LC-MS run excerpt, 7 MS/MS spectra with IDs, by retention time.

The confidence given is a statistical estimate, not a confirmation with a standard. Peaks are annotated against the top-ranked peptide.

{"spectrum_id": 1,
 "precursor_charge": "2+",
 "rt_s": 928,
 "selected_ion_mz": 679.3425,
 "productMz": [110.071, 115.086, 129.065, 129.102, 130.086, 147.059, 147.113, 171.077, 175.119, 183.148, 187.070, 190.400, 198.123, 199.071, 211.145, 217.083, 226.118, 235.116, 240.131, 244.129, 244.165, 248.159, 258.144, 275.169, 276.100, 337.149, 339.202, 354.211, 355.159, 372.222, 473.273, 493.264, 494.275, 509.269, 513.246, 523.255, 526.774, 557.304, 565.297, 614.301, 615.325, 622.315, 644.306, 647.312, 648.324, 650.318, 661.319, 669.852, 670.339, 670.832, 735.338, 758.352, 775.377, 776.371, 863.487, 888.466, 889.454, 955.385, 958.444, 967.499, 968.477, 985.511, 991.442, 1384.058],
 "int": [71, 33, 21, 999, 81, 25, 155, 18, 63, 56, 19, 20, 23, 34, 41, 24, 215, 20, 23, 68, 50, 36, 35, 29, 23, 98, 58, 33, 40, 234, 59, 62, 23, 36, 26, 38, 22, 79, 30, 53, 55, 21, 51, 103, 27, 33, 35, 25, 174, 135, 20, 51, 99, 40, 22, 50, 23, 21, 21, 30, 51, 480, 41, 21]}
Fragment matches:
- y1 +K, 147.113
- y2 +Q, 275.169
- y3 +P, 372.222
- y4 +T, 473.273
- y5 +C[+71.0371], 647.312
- y6 +Q, 775.377
- y7 +I, 888.466
- y8 +P, 985.511
- y8²⁺, 493.264
- y9²⁺ +K, 557.304
- y1-H2O, 129.102
- y1-NH3, 130.086
- y2-NH3, 258.144
- y3-H2O, 354.211
- y6-NH3, 758.352
- y8-H2O, 967.499
- y8-NH3, 968.477
- b3-H2O, 355.159
- b5-H2O, 565.297
- a2, 217.083
- precursor-H2O²⁺, 670.339
- precursor-NH3²⁺, 670.832
- int(PI-CO), 183.148
- int(PQ-CO), 198.123
- int(PI), 211.145
- int(PQ), 226.118
- int(DK), 244.129
- int(C[+71.0371]T), 276.100
- int(PIQ), 339.202
- int(PIQC[+71.0371]), 513.246
Leading candidate: EDKPIQC[+71.0371]TPQK
ID confidence: high

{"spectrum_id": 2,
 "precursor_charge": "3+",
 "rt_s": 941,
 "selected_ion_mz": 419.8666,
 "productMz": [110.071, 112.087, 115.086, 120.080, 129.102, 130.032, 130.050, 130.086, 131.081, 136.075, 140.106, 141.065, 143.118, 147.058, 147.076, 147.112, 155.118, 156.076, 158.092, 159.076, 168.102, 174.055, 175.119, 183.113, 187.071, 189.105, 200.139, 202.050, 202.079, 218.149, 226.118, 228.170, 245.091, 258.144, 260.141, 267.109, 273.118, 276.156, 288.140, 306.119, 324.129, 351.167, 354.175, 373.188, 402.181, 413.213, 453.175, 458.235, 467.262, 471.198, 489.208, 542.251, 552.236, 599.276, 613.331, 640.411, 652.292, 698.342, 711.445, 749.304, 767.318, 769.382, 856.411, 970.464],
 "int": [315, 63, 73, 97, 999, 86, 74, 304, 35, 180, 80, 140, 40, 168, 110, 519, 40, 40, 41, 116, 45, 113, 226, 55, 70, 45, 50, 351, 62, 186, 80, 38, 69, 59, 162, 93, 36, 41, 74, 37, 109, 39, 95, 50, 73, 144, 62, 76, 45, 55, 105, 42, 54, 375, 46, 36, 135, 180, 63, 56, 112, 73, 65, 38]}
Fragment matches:
- y1 +K, 147.112
- y2 +E, 276.156
- y3 +H, 413.213
- y4 +E, 542.251
- y5 +G, 599.276
- y6 +V, 698.342
- y7 +A, 769.382
- y8 +S, 856.411
- y9 +N, 970.464
- b2 +C[+71.0371]L, 288.140
- b3 +N, 402.181
- b4 +S, 489.208
- y1-H2O, 129.102
- y1-NH3, 130.086
- y2-H2O, 258.144
- b4-H2O, 471.198
- a1, 147.058
- a2, 260.141
- int(NSA), 273.118
- int(GEH-H2O), 306.119
- int(GEH), 324.129
- int(GEHE), 453.175
- H immonium, 110.071
Leading candidate: C[+71.0371]LNSAVGEHEK
ID confidence: high

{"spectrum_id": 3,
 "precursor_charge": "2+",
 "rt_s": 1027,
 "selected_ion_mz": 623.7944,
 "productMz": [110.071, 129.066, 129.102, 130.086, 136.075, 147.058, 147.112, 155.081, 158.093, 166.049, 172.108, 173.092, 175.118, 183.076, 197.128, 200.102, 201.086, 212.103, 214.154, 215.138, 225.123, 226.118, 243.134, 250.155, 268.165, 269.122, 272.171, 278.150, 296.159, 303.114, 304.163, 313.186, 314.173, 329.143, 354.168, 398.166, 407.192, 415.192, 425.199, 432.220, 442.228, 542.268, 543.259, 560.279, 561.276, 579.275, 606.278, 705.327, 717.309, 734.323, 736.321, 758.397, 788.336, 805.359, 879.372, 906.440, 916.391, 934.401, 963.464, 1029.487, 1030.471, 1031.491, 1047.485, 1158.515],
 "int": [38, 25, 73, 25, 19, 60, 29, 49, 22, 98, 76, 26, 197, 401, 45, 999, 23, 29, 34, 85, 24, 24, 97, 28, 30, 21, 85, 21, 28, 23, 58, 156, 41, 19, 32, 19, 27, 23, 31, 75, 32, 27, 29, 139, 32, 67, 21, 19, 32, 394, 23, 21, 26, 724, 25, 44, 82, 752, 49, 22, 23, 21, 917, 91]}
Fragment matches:
- y1 +R, 175.118
- y2 +E, 304.163
- y3 +Q, 432.220
- y4 +Q, 560.279
- y5 +C[+71.0371], 734.323
- y6 +A, 805.359
- y7 +E, 934.401
- y8 +L, 1047.485
- b2 +AQ, 200.102
- b3 +L, 313.186
- b4 +E, 442.228
- y1-NH3, 158.093
- y3-NH3, 415.192
- y4-H2O, 542.268
- y6-NH3, 788.336
- y7-H2O, 916.391
- y9-NH3, 1158.515
- y9-H2O²⁺, 579.275
- b2-NH3, 183.076
- b3-NH3, 296.159
- b4-NH3, 425.199
- a2, 172.108
- int(EA-CO), 173.092
- int(EA), 201.086
- int(LE-CO), 215.138
- int(LE-H2O), 225.123
- int(LE), 243.134
- int(C[+71.0371]Q), 303.114
- int(LEA), 314.173
Leading candidate: AQLEAC[+71.0371]QQER
ID confidence: high

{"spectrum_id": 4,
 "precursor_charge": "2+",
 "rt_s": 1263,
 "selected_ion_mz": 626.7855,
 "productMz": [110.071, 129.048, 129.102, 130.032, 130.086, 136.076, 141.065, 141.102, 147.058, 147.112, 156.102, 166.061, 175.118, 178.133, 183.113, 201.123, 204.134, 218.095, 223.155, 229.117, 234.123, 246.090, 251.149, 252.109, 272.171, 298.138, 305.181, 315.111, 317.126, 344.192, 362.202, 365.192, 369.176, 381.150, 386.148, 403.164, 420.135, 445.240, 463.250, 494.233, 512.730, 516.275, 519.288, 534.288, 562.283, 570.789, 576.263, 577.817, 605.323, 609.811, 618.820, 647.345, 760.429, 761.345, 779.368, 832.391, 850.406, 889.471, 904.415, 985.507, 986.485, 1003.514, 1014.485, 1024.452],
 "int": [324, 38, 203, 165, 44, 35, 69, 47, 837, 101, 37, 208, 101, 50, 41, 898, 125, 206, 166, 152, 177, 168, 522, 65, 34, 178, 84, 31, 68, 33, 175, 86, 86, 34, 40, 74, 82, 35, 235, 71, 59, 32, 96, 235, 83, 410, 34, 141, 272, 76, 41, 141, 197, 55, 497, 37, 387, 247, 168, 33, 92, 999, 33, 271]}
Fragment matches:
- y1 +K, 147.112
- y2 +G, 204.134
- y3 +T, 305.181
- y4 +G, 362.202
- y5 +T, 463.250
- y6 +A, 534.288
- y7 +A, 605.323
- y8 +C[+71.0371], 779.368
- y9 +A, 850.406
- y10 +C[+71.0371], 1024.452
- y10²⁺, 512.730
- b2 +DI, 229.117
- b3 +C[+71.0371], 403.164
- y1-H2O, 129.102
- y1-NH3, 130.086
- y4-H2O, 344.192
- y5-H2O, 445.240
- y6-H2O, 516.275
- y9-H2O, 832.391
- a2, 201.123
- int(AC[+71.0371]A), 317.126
- int(C[+71.0371]AC[+71.0371]), 420.135
Leading candidate: DIC[+71.0371]AC[+71.0371]AATGTGK
ID confidence: high
Likely also present: LHNELQSGSLR/2 at m/z 627.33, with y1 175.118, b2 251.149, b3 365.192, b4 494.233, y5 519.288, y6 647.345, y7 760.429, y8 889.471, y9 1003.514

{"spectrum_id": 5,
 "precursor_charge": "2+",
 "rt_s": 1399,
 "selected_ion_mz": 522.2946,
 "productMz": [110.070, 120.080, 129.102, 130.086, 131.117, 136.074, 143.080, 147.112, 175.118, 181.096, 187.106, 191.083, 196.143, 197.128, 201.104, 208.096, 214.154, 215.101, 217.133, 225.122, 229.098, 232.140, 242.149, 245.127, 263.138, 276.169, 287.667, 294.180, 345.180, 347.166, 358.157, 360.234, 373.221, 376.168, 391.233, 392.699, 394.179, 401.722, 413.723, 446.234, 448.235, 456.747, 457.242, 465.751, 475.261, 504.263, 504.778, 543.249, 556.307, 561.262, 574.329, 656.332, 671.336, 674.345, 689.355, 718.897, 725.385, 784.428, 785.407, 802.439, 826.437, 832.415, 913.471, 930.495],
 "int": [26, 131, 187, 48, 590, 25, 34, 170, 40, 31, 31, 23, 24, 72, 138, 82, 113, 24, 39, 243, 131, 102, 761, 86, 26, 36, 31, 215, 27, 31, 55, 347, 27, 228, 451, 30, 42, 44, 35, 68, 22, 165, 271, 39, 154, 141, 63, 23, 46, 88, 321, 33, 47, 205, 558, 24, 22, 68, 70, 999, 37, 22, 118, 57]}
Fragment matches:
- y1 +K, 147.112
- y3 +GR, 360.234
- y4 +D, 475.261
- y5 +V, 574.329
- y5²⁺, 287.667
- y6 +D, 689.355
- y6²⁺, 345.180
- y7 +I, 802.439
- y7²⁺, 401.722
- y8 +Q, 930.495
- y8²⁺, 465.751
- b2 +LQ, 242.149
- y1-H2O, 129.102
- y1-NH3, 130.086
- y7-H2O, 784.428
- y7-NH3, 785.407
- y8-NH3, 913.471
- y8-H2O²⁺, 456.747
- y8-NH3²⁺, 457.242
- b2-NH3, 225.122
- a2, 214.154
- int(DV-CO), 187.106
- int(DV), 215.101
Leading candidate: LQIDVDGRK
ID confidence: very high
Mass error: -2.4 ppm | Bond coverage: 7 of 8 | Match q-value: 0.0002

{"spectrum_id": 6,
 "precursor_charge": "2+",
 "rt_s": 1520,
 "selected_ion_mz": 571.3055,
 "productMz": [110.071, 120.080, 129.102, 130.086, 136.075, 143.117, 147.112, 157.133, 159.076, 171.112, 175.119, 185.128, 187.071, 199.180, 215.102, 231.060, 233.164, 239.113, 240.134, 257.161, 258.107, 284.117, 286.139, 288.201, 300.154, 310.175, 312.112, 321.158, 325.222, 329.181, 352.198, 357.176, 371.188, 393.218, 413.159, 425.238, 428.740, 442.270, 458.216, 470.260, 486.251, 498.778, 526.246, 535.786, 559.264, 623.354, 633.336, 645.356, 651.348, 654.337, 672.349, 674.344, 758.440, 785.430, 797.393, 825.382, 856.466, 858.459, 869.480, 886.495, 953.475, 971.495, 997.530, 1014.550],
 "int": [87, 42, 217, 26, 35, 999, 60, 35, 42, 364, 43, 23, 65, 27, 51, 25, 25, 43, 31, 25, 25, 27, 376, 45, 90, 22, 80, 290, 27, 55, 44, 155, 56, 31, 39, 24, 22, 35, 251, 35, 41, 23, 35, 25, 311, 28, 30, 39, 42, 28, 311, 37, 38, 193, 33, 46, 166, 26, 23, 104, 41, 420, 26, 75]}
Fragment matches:
- y1 +K, 147.112
- y2 +C[+71.0371], 321.158
- y3 +H, 458.216
- y4 +T, 559.264
- y5 +L, 672.349
- y6 +L, 785.430
- y6²⁺, 393.218
- y7 +A, 856.466
- y7²⁺, 428.740
- y8 +D, 971.495
- y8²⁺, 486.251
- y9²⁺ +V, 535.786
- b2 +AV, 171.112
- b3 +D, 286.139
- b4 +A, 357.176
- b5 +L, 470.260
- y1-H2O, 129.102
- y1-NH3, 130.086
- y5-H2O, 654.337
- a2, 143.117
- a4, 329.181
- int(AL-CO), 157.133
- int(DA-CO), 159.076
- int(AL), 185.128
- int(DA), 187.071
- int(VD), 215.102
- int(TH), 239.113
- int(HC[+71.0371]-CO), 284.117
- int(DAL), 300.154
- int(HC[+71.0371]), 312.112
- int(LTH), 352.198
- int(THC[+71.0371]), 413.159
- int(LTHC[+71.0371]), 526.246
- H immonium, 110.071
Leading candidate: AVDALLTHC[+71.0371]K
ID confidence: high
Likely also present: KQQLEVELR/2 at m/z 571.83, with y1 175.119, b2 257.161, y2 288.201, y5 645.356, y6 758.440, y7 886.495, y8 1014.550

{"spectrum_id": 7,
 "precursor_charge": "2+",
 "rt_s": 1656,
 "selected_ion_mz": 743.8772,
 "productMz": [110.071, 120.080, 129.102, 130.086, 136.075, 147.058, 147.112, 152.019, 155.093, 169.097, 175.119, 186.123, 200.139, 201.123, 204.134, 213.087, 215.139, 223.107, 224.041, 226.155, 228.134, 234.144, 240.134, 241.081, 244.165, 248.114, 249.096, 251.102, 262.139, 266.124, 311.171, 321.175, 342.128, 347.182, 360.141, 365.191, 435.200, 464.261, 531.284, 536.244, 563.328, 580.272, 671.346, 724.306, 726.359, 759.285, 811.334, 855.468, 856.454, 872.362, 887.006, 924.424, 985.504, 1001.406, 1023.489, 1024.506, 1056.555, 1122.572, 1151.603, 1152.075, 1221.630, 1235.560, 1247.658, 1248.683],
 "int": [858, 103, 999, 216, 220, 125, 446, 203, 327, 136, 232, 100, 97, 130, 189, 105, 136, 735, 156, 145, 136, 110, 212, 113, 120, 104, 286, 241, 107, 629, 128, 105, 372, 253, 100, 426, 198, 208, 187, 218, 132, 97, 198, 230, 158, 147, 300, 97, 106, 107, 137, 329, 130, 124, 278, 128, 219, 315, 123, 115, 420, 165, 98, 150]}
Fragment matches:
- y1 +K, 147.112
- y2 +G, 204.134
- y4 +GC[+71.0371], 435.200
- y5 +T, 536.244
- y7 +GM, 724.306
- y8 +S, 811.334
- y9 +I, 924.424
- y10 +V, 1023.489
- y11 +V, 1122.572
- y12 +V, 1221.630
- b2 +HQ, 266.124
- b3 +V, 365.191
- b4 +V, 464.261
- b5 +V, 563.328
- y1-H2O, 129.102
- y1-NH3, 130.086
- y2-H2O, 186.123
- b2-H2O, 248.114
- b2-NH3, 249.096
- b3-H2O, 347.182
- int(QV-CO), 200.139
- int(IS), 201.123
- int(QV), 228.134
- H immonium, 110.071
Leading candidate: HQVVVISGMTGC[+71.0371]GK
ID confidence: high

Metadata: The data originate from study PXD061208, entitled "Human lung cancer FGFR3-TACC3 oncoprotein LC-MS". Species of origin: Homo sapiens. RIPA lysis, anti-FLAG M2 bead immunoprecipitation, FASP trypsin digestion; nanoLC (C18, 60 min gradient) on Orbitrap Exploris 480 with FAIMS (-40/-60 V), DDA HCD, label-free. Experimental condition: strain: A549; material: cell lysate immunoprecipitate; genotype: FGFR3 overexpression; extract: anti-FLAG immunoprecipitation. Protein digestion was performed with trypsin. How were the spectra acquired? On Orbitrap Exploris 480, using HCD.